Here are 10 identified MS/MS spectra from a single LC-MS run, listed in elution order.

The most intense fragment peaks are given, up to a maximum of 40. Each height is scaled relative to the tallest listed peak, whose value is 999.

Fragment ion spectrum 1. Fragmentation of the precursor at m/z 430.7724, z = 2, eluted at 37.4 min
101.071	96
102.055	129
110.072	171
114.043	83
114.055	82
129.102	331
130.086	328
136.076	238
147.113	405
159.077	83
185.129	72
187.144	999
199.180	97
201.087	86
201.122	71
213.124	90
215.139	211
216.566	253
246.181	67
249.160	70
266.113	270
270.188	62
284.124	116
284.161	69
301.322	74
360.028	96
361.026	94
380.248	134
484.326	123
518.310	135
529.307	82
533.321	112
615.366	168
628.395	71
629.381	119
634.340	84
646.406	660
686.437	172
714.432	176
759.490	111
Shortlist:
1. TLIRMVK, 99%
Modified residues: none
What each peak is: {"a2": 187.144, "y5": 646.406, "y1": 147.113, "y1-H2O": 129.102, "y1-NH3": 130.086, "b2": 215.139, "b6": 714.432, "a6": 686.437, "b5": 615.366, "y6²⁺": 380.248, "b4": 484.326, "y5-NH3": 629.381, "y4": 533.321, "y6": 759.490, "y2": 246.181}

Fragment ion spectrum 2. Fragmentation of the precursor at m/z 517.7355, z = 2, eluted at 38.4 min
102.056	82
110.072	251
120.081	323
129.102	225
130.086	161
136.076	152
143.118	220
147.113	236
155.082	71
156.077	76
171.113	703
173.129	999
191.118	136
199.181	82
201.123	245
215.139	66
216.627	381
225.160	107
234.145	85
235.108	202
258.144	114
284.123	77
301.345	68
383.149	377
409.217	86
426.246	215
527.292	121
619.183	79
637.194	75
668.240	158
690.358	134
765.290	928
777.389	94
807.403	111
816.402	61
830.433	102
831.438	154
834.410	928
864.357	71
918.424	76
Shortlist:
1. VAVPGECCEK, 90%
Modified residues: none
What each peak is: {"y7": 765.290, "b2": 171.113, "y7²⁺": 383.149, "y1": 147.113, "y1-H2O": 129.102, "a2": 143.118, "y1-NH3": 130.086, "y6": 668.240, "y2-H2O": 258.144, "imm. E": 102.056, "PGECCE internal": 619.183, "PGE internal": 284.123, "y8": 864.357}
Probable co-eluting peptide: SLGSYTPGPR, 2+, precursor 517.77. Ions: b2 201.123, y4 426.246, y5 527.292, y6 690.358, y7 777.389, y8 834.410

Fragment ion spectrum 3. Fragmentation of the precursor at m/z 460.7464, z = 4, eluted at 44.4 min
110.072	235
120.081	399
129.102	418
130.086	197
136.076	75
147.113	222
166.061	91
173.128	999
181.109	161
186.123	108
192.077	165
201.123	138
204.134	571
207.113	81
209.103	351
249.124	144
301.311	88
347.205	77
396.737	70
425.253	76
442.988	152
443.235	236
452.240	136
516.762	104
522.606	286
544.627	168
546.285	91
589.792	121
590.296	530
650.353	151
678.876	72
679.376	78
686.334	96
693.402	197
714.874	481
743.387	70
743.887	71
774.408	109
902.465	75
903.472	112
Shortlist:
1. AHEGARPMRAIFLADGK, 90%
Modified residues: none
What each peak is: {"y2": 204.134, "y1-H2O": 129.102, "imm. F": 120.081, "b2": 209.103, "y16⁴⁺ iso1": 443.235, "imm. H": 110.072, "y1": 147.113, "y1-NH3": 130.086, "y15³⁺": 544.627, "a2": 181.109, "y16⁴⁺": 442.988, "y6": 650.353, "y2-H2O": 186.123, "b15³⁺": 546.285, "y12-NH3²⁺": 679.376, "y12-H2O²⁺": 678.876}

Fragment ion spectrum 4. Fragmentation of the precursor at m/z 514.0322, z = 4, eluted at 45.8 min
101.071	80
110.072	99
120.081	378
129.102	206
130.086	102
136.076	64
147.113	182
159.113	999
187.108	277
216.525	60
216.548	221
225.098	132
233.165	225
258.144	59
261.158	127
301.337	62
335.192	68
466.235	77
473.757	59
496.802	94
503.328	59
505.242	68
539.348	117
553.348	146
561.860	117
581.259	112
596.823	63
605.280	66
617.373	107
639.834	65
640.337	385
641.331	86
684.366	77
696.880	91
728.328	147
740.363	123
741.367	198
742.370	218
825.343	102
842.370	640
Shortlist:
1. VRALPERIGLQSQEEAEK, 90%
Modified residues: none
What each peak is: {"b2-NH3²⁺": 120.081, "y1-H2O": 129.102, "y1": 147.113, "b10²⁺": 553.348, "b11²⁺": 617.373, "y1-NH3": 130.086, "b9²⁺": 496.802, "imm. Q": 101.071, "y5": 605.280, "y2-H2O": 258.144}
Probable co-eluting peptide: SVNFDMTSK, 2+, precursor 514.74. Ions: b2 187.108, y3 335.192, y4 466.235, y5 581.259, y6 728.328, y7 842.370

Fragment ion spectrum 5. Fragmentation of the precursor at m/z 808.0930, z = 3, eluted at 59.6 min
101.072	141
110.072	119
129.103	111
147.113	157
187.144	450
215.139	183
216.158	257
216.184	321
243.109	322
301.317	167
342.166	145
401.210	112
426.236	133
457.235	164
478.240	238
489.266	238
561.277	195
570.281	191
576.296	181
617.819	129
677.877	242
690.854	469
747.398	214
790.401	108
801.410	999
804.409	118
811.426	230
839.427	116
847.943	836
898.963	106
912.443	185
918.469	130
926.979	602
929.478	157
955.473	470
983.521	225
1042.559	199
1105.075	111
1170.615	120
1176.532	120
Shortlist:
1. HYRSNSPLPSIQLQPQSPSASK, 90%
Modified residues: none
What each peak is: {"y8": 801.410, "b8": 955.473, "b12²⁺": 690.854, "y5": 489.266, "b8²⁺": 478.240, "b14²⁺": 811.426, "y19²⁺": 983.521, "b13²⁺": 747.398, "y10": 1042.559, "b10-H2O²⁺": 561.277, "b10²⁺": 570.281, "y9-NH3": 912.443, "y6": 576.296, "b3": 457.235, "y9": 929.478, "y1": 147.113, "imm. Q": 101.072, "PSIQ internal": 426.236, "b11-H2O²⁺": 617.819, "y11": 1170.615, "imm. H": 110.072, "y8²⁺": 401.210, "y1-H2O": 129.103}

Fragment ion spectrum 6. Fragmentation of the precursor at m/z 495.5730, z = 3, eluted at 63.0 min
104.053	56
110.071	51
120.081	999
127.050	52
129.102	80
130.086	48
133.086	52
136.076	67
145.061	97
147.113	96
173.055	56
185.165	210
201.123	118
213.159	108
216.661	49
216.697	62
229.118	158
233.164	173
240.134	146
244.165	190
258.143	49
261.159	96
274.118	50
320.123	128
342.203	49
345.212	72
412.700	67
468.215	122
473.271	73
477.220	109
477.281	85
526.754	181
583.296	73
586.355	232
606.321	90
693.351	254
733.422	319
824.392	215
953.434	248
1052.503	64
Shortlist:
1. DGFLVEMSESSRK, 99%
Modified residues: none
What each peak is: {"imm. F": 120.081, "y6": 693.351, "y8": 953.434, "y7": 824.392, "LV-CO internal": 185.165, "y9²⁺": 526.754, "FL-CO internal": 233.164, "VE internal": 229.118, "b3": 320.123, "y8-H2O²⁺": 468.215, "VE-CO internal": 201.123, "y8²⁺": 477.220, "LV internal": 213.159, "a2": 145.061, "FL internal": 261.159, "y1": 147.113, "y5": 606.321, "y4": 477.281, "y1-H2O": 129.102, "y10²⁺": 583.296, "y7²⁺": 412.700, "y9": 1052.503, "imm. M": 104.053, "b2": 173.055, "LVE internal": 342.203, "y1-NH3": 130.086}

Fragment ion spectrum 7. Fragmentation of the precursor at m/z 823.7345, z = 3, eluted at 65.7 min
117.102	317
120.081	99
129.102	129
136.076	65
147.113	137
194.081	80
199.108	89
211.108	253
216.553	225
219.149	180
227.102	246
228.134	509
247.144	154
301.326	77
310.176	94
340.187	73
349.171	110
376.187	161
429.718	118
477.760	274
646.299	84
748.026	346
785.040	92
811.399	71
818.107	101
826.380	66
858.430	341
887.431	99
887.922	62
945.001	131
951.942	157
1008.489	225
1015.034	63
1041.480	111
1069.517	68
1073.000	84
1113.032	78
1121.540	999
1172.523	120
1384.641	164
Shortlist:
1. VQPEIEELDRSPSMPGQQVSDK, 90%
Modified residues: none
What each peak is: {"y20²⁺": 1121.540, "b2": 228.134, "y20³⁺": 748.026, "y8": 858.430, "b2-NH3": 211.108, "PE internal": 227.102, "y18²⁺": 1008.489, "y17²⁺": 951.942, "y1": 147.113, "y1-H2O": 129.102, "y8²⁺": 429.718, "y3": 349.171, "y16²⁺": 887.431, "PE-CO internal": 199.108, "y19²⁺": 1073.000, "y20-NH3²⁺": 1113.032, "PEI internal": 340.187}

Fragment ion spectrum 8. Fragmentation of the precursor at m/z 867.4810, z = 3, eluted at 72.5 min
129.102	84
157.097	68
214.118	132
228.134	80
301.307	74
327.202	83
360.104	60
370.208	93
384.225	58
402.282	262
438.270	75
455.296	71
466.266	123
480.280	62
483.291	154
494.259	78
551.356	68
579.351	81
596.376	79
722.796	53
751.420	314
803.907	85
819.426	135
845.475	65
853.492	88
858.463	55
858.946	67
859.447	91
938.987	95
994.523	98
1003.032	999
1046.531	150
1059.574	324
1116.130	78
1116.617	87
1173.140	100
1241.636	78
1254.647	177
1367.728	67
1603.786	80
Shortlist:
1. GVVNILPGSGSLVGQRLSDHPDVRK, 90%
Modified residues: none
What each peak is: {"y19²⁺": 1003.032, "y20²⁺": 1059.574, "y6": 751.420, "y3": 402.282, "b5": 483.291, "VN internal": 214.118, "b5-NH3": 466.266, "y22²⁺": 1173.140, "y19-NH3²⁺": 994.523, "b4": 370.208, "a2": 129.102, "VNI internal": 327.202, "b6-NH3": 579.351, "NI internal": 228.134, "b6": 596.376, "NILP internal": 438.270, "a5": 455.296, "b2": 157.097}

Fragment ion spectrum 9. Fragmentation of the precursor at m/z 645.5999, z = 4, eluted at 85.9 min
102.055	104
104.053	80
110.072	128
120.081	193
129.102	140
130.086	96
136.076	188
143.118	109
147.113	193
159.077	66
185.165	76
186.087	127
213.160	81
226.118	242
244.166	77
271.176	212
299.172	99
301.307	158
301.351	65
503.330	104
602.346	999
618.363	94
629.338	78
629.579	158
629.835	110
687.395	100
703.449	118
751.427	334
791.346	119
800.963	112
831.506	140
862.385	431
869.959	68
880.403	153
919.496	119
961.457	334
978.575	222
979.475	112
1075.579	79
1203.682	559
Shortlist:
1. EGPMIHSGAVVGAGLPQFQSISLRK, 90%
Modified residues: none
What each peak is: {"y10²⁺": 602.346, "y10": 1203.682, "b9-H2O": 862.385, "b10-H2O": 961.457, "y14²⁺": 751.427, "PQ internal": 226.118, "y8": 978.575, "y1": 147.113, "imm. F": 120.081, "b9": 880.403, "y1-H2O": 129.102, "y7": 831.506, "imm. H": 110.072, "GAG internal": 186.087, "b8-H2O": 791.346, "y6": 703.449, "y15²⁺": 800.963, "b10": 979.475, "y4": 503.330, "a1": 102.055, "y12²⁺": 687.395, "GAGL internal": 299.172, "y1-NH3": 130.086, "imm. M": 104.053, "a2": 159.077}

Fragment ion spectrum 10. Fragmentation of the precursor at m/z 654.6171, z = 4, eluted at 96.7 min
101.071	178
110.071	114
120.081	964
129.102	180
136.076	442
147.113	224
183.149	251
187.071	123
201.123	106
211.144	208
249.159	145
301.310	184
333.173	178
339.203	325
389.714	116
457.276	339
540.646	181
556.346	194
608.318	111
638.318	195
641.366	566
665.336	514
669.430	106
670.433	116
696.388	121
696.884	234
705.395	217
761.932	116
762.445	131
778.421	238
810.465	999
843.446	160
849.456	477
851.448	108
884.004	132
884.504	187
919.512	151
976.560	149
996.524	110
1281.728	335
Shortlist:
1. HQTLQGLAFPLQPEAQRALQQLK, 90%
Modified residues: none
What each peak is: {"y14²⁺": 810.465, "imm. F": 120.081, "y11²⁺": 641.366, "b6": 665.336, "b8": 849.456, "y11": 1281.728, "PLQ internal": 339.203, "PL-CO internal": 183.149, "b7": 778.421, "y12-NH3²⁺": 696.884, "y1": 147.113, "y12²⁺": 705.395, "PL internal": 211.144, "y15²⁺ iso1": 884.504, "y14³⁺": 540.646, "y1-H2O": 129.102, "imm. Q": 101.071, "b6²⁺": 333.173, "y16²⁺": 919.512, "y15²⁺": 884.004, "y12-H2O²⁺": 696.388, "b7²⁺": 389.714, "y13²⁺": 761.932, "imm. H": 110.071, "b5": 608.318, "b9": 996.524}

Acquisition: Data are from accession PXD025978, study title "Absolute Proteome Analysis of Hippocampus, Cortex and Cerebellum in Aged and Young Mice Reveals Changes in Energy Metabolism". Organism: Mus musculus. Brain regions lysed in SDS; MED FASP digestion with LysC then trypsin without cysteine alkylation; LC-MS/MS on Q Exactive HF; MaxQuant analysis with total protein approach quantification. Recorded for this sample: strain: C57BL/10J; extract: SDS lysate, MED FASP LysC and trypsin digest. Proteins were subjected to digestion with trypsin. The instrument was Q Exactive HF, and the fragmentation method was HCD.